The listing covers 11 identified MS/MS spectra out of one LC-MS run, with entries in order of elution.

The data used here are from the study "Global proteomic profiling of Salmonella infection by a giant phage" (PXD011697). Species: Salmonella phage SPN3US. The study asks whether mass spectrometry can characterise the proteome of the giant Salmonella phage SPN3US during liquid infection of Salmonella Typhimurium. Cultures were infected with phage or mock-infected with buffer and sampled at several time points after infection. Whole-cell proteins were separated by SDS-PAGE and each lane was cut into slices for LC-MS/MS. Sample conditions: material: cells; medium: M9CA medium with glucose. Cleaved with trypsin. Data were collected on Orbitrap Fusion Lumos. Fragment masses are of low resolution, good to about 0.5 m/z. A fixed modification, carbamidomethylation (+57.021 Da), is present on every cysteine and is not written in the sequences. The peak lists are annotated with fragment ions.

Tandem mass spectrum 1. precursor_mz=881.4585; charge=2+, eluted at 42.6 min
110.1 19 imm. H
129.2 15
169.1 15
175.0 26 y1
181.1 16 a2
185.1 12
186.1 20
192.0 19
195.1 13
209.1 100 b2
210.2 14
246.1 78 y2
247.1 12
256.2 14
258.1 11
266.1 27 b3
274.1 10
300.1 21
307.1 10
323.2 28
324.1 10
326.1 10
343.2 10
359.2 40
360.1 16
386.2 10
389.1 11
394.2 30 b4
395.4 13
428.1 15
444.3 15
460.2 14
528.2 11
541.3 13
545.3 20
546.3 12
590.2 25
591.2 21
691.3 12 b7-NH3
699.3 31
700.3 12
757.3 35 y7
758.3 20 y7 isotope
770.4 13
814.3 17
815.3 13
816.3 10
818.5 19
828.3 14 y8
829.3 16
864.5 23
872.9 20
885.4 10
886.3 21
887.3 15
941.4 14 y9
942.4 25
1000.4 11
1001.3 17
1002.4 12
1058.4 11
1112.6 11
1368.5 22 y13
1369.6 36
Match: AHGKPCGILAPVEADAR
Estimated probability: 99%
Not ruled out: none
Modifications: only the fixed ones
Error: +1.8 ppm
Cleavages seen: 8 of 16
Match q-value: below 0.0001
Order not shown by the fragments: A1-H2, P5-I8, P11-D15

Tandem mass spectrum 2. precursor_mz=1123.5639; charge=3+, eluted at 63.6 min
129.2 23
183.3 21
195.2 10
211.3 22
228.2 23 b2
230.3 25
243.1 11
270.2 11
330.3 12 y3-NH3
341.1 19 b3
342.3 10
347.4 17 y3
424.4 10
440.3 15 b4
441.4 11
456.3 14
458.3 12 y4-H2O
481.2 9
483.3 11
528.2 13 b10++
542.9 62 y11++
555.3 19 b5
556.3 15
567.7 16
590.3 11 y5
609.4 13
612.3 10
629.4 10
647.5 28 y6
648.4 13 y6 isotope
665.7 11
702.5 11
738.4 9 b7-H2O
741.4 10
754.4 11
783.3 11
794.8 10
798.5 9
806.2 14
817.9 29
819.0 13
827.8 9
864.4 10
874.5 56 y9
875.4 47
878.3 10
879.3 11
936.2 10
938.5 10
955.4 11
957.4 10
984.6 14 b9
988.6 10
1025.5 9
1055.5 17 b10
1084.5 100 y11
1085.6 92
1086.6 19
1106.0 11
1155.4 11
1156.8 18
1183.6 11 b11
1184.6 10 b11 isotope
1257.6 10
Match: VKIVDSNNNAQQNNTQTQDTAPLGGLGNETVK
Estimated probability: 90%
Not ruled out: none
Modifications: none
Error: +2.8 ppm
Cleavages seen: 12 of 31
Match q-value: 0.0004
Order not shown by the fragments: V1-K2, S6-N9, Q12-A21, P22-L23, G24-L26, N28-E29, T30-K32

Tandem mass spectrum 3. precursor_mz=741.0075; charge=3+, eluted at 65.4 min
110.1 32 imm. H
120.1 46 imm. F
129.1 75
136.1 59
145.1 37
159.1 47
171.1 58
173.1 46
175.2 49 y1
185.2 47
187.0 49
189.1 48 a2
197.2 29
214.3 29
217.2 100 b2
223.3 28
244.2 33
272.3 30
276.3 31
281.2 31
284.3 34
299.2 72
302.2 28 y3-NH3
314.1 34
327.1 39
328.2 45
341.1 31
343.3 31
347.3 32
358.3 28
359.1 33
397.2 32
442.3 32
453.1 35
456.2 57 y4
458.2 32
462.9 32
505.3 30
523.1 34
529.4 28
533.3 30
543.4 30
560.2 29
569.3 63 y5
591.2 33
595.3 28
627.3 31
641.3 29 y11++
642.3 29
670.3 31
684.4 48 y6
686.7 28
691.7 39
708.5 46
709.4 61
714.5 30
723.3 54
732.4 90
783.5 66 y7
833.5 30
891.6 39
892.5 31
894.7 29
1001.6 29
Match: TDAGM[Oxidation]FDVSHM[Oxidation]TIVDLHGSR
Estimated probability: 90%
Not ruled out: none
Modifications: oxidation on M5 and oxidation on M11
Error: +3.0 ppm
Cleavages seen: 7 of 19
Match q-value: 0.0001
Order not shown by the fragments: T1-D2, A3-S9, H10-I13, H17-S19

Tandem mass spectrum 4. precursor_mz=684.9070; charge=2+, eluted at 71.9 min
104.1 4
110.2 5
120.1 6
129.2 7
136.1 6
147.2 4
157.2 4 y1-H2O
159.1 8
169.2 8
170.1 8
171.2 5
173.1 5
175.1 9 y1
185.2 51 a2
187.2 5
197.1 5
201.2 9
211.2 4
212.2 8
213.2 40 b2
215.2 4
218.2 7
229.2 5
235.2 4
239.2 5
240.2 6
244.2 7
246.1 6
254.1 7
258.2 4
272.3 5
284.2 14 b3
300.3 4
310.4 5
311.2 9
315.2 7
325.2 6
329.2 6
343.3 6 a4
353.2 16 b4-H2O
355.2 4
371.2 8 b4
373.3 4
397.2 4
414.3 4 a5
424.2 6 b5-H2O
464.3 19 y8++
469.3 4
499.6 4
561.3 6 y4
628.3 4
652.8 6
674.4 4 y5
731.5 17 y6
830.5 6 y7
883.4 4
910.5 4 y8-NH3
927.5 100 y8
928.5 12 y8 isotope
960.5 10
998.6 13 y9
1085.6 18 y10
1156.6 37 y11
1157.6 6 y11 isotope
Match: IVASAPVGICILR
Estimated probability: 99%
Not ruled out: none
Modifications: only the fixed ones
Error: +2.6 ppm
Cleavages seen: 9 of 12
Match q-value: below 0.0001
Order not shown by the fragments: I1-V2, C10-L12

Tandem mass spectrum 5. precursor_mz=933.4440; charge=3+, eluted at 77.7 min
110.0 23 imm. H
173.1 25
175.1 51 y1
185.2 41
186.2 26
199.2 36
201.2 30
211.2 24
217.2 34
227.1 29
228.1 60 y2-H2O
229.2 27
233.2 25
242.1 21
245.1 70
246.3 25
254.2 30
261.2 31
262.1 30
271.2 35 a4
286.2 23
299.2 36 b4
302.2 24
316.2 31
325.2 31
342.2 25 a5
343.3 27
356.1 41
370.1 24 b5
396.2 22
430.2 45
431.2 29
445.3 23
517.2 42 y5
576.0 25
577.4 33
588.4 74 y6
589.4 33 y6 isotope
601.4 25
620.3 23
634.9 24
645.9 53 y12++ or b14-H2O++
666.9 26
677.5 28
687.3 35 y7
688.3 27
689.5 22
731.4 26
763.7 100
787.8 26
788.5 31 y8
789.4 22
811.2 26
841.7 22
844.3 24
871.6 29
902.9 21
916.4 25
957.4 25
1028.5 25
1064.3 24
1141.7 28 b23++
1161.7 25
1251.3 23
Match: AGGLAVDDAHCLAGLSPEEM[Oxidation]TVAAEAAR
Estimated probability: 90%
Not ruled out: none
Modifications: oxidation on M20
Error: +3.2 ppm
Cleavages seen: 7 of 27
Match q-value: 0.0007
Order not shown by the fragments: A1-L4, V6-M20, A24-A27

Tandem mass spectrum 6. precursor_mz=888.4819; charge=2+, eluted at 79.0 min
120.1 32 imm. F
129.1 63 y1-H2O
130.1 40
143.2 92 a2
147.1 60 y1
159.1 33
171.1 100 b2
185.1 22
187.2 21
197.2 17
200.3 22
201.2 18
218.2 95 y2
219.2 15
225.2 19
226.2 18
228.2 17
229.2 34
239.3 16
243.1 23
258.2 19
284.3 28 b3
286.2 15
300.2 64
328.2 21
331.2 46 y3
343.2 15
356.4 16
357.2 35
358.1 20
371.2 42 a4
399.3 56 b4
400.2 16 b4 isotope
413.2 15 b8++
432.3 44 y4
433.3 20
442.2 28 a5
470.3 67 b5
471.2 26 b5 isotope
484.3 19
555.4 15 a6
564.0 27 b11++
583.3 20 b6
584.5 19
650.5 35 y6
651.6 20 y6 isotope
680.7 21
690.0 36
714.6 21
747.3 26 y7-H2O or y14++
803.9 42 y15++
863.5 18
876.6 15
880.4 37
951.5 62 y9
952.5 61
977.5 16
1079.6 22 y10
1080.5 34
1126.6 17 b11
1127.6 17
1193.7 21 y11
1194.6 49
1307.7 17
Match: AVLDALNKGEDFATLAK
Estimated probability: 99%
Not ruled out: none
Modifications: none
Error: +1.5 ppm
Cleavages seen: 12 of 16
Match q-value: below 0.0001
Order not shown by the fragments: A1-V2, G9-D11, F12-A13

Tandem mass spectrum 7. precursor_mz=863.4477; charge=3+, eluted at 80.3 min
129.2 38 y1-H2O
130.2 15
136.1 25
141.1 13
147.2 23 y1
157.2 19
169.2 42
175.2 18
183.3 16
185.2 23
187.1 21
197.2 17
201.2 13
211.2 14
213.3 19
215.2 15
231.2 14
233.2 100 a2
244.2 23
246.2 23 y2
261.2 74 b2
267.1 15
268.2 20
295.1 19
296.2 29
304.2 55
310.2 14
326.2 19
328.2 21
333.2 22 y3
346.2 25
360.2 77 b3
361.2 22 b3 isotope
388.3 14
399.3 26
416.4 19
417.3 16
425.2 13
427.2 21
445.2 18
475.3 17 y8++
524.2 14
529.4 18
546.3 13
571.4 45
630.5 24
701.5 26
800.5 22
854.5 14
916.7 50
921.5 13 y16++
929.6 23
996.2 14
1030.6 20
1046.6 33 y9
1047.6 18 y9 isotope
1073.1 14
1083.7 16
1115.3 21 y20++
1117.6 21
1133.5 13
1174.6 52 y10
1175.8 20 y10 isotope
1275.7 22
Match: M[Oxidation]LVSSNVTM[Oxidation]QFGSKPLFENISVK
Estimated probability: 90%
Not ruled out: none
Modifications: oxidation on M1 and oxidation on M9
Error: +7.2 ppm
Cleavages seen: 9 of 22
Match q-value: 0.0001
Order not shown by the fragments: M1-L2, S4-V7, T8-S13, L16-I20

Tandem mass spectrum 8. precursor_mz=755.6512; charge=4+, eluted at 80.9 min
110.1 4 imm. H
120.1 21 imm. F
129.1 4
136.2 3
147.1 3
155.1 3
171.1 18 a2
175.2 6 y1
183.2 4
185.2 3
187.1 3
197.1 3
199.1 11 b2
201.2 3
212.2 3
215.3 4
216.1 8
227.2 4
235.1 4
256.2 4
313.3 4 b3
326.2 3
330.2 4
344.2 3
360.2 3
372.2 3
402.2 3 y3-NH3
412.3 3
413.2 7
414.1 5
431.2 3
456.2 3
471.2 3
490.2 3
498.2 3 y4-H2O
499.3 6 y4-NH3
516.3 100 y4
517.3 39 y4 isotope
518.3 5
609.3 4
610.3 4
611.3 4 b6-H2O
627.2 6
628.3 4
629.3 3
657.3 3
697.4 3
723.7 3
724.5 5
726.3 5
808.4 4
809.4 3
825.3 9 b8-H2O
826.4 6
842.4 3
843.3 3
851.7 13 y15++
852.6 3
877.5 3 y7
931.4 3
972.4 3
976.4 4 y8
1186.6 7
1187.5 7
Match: VVNTNTLTFLSQPGTPHHVVFVDPPFR
Estimated probability: 90%
Not ruled out: none
Modifications: none
Error: +1.4 ppm
Cleavages seen: 7 of 26
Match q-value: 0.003
Order not shown by the fragments: T4-Q12, P13-V19, F21-D23, P24-F26

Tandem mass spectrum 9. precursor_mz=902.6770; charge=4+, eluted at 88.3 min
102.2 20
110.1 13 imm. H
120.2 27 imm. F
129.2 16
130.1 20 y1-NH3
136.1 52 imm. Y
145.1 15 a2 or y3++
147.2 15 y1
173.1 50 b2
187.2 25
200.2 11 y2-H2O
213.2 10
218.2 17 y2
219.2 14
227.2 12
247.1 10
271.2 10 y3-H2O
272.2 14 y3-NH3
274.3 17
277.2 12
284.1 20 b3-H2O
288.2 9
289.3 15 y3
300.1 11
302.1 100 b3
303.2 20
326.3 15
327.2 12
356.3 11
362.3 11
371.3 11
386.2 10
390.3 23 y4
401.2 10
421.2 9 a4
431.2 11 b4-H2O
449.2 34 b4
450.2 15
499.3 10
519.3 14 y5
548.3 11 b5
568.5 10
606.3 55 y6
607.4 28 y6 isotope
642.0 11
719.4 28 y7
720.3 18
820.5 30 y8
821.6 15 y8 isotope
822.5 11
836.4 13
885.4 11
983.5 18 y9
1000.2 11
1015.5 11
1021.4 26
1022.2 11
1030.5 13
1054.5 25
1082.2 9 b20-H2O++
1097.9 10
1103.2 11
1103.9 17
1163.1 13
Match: DGEFVDGVNLHTVTM[Oxidation]SHPDIIEDSYTISETAAK
Estimated probability: 90%
Not ruled out: none
Modifications: oxidation on M15
Error: +3.2 ppm
Cleavages seen: 13 of 32
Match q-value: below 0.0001
Order not shown by the fragments: D1-G2, D6-S24

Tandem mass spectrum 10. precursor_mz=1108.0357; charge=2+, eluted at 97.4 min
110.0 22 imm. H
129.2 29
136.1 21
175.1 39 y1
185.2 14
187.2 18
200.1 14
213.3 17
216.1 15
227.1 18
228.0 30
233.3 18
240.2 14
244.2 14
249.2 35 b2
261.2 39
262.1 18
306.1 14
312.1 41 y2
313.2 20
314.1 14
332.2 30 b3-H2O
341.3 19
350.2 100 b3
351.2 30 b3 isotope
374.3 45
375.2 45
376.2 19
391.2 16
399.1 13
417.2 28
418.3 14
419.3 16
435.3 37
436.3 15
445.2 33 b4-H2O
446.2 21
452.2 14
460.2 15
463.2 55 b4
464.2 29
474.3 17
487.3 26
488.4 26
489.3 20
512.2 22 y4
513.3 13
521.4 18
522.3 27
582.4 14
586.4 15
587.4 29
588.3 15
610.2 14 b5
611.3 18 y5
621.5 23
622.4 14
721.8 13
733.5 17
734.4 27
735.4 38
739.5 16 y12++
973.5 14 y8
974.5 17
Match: [Gln->pyro-Glu]-QHTLFAGEDFLNTFVAEHR
Estimated probability: 99%
Not ruled out: none
Modifications: cyclisation to pyroglutamate on the N-terminus
Error: +3.4 ppm
Cleavages seen: 10 of 18
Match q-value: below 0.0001
Order not shown by the fragments: Q1-H2, A6-G7, E8-L11, N12-F14, A16-E17

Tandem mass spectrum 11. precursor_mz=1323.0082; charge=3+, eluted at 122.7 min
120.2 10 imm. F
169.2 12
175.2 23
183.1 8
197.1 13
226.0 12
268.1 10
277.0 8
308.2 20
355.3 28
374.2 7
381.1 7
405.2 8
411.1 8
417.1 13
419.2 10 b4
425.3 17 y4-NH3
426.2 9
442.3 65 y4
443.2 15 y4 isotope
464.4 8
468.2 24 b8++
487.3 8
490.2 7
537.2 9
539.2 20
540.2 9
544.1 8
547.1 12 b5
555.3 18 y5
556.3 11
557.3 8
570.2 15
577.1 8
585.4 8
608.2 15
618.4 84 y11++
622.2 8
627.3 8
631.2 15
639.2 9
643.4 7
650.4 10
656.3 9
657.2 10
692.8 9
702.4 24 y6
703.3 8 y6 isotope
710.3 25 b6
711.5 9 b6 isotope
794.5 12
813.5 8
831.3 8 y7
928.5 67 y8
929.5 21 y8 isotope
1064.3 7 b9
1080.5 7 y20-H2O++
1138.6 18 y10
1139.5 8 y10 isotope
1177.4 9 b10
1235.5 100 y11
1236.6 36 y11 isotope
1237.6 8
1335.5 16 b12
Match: AAFEQYPQEIASIIVEPVAGNMNCVPPLPEFLPGLR
Estimated probability: 90%
Not ruled out: none
Modifications: only the fixed ones
Error: -0.8 ppm
Cleavages seen: 14 of 35
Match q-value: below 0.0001
Order not shown by the fragments: A1-E4, P7-Q8, A11-S12, I13-V25, P27-L28, P33-R36